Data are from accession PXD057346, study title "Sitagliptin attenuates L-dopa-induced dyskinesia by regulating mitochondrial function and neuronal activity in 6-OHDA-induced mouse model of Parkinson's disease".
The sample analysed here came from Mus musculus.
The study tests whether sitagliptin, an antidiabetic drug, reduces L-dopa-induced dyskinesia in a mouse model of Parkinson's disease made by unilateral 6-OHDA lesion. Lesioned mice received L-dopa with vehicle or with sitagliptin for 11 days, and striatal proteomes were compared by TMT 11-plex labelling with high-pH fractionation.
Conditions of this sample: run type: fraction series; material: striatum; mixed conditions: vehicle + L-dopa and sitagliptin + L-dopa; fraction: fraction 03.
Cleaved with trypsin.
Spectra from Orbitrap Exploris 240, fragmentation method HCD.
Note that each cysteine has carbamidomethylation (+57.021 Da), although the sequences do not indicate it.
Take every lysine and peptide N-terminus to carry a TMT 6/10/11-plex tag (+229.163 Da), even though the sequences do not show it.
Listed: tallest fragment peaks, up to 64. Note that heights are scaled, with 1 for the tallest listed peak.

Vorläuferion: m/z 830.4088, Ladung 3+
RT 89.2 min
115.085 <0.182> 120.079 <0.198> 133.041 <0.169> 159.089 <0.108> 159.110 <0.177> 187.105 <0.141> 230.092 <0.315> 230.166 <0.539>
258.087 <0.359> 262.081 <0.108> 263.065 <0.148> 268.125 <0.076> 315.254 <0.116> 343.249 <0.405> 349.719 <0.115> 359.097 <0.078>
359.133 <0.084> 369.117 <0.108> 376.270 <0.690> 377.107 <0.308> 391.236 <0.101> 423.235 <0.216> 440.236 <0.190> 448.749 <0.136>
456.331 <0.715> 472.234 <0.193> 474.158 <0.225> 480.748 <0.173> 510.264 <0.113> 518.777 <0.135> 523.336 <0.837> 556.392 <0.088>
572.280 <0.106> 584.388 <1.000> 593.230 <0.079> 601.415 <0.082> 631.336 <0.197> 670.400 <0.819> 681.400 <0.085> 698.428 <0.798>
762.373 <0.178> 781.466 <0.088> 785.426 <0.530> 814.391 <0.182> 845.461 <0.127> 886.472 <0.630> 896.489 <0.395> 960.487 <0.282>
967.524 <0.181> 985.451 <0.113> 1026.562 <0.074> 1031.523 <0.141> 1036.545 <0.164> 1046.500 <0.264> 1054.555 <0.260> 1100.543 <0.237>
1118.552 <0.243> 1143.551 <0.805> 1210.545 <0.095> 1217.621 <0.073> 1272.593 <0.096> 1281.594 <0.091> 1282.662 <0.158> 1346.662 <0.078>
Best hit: LIQNM[+15.9949]DASVEPCTDFFK
Chance of being right: 0.99
Modifications: oxidation on M5
Elemental formula: C104[13C]8H175N23[15N]2O34S2
Theoretical neutral mass: 2488.2384 Da
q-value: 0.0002
Protein: Neprilysin (Mme, Q61391)
Residues: 69-85
Organism: Mus musculus
Peak labels: 584.39 is b3; 523.34 is y2; 670.40 is y3; 1143.55 is y7; 698.43 is b4; 456.33 is b2; 376.27 is y1; 886.47 is y5; 230.17 is tag ion; 785.43 is y4; 343.25 is b1; 896.49 is b6-CH4SO; 258.09 is int. PC; 230.09 is int. PC-CO; 377.11 is int. NM[+15.9949]D; 960.49 is b6; 1046.50 is y6; 1054.56 is b8-CH4SO; 1118.55 is b8; 1100.54 is b8-H2O; 474.16 is int. PCTD; 120.08 is F immonium; 967.52 is b7-CH4SO; 159.11 is int. SV-CO; 133.04 is C(cam) immonium; 1282.66 is b10-CH4SO; 263.07 is int. M[+15.9949]D; 1031.52 is b7; 187.11 is int. SV; 845.46 is b5; 315.25 is a1; 262.08 is int. NM[+15.9949]; 572.28 is y7^2; 1272.59 is y8; 781.47 is b5-CH4SO; 556.39 is a3; 681.40 is b4-NH3; 359.13 is int. PCT; 1346.66 is b10; 1217.62 is b9
Another precursor seems to contribute: CIQMWFDPAQGNPNEEVAR (3+), giving 631.34 is b3; 762.37 is b4; 814.39 is y7; 985.45 is y9; 1210.55 is b7; 1281.59 is y12